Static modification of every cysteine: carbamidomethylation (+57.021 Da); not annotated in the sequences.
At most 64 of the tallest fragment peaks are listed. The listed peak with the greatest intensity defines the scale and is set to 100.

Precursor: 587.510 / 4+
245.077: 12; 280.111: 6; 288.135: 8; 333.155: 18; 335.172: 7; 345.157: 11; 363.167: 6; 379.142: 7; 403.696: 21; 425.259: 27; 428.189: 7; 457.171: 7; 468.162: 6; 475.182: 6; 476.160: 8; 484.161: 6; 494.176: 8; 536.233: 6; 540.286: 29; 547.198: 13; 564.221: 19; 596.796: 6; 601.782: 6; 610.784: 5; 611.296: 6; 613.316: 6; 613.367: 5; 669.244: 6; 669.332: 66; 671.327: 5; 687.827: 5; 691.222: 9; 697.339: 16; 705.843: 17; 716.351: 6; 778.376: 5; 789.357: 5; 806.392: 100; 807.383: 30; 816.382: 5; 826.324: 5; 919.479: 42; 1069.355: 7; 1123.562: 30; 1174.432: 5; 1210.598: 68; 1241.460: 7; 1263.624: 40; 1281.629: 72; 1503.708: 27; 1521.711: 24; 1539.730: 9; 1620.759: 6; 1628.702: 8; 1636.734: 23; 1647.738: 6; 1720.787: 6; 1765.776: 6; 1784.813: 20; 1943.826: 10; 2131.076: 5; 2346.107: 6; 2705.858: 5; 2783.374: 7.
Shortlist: {"NAFACFDE(-h2o)EASGFIHEDHLR": 0.50, "NAFACFD(-h2o)EEASGFIHEDHLR": 0.30, "NAFACFDEEAS(-h2o)GFIHEDHLR": 0.05}
These differ only in where the modification sits.
Protein's organism: Mus musculus | Precursor neutral mass: 2346.011 Da
Assignments (best match):
mz,ion
425.259,y3
540.286,y4
669.332,y5
335.172,y5^2
806.392,y6
403.696,y6^2
919.479,y7
1123.562,y9
1210.598,y10
1281.629,y11
705.843,y12^2
1521.711,y13
1636.734,y14
1943.826,y16
333.155,b3
564.221,b5
826.324,b7
789.357,y6-NH3
596.796,y10-H2O^2
1263.624,y11-H2O
697.339,y12-NH3^2
1503.708,y13-H2O
1765.776,y15-H2O
547.198,b5-NH3
245.077,int(ED)
363.167,int(ASGF)
379.142,int(FAC)

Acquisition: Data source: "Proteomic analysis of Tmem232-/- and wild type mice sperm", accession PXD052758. Species sampled: Mus musculus. Experimental condition: material: sperm from caudal epididymis; time: 8 weeks old; multiplexed genotypes: Tmem232 knockout and wild type. Digestion: trypsin. MS used: timsTOF Pro. The software merged each recognised isotope cluster into one peak at charge 1.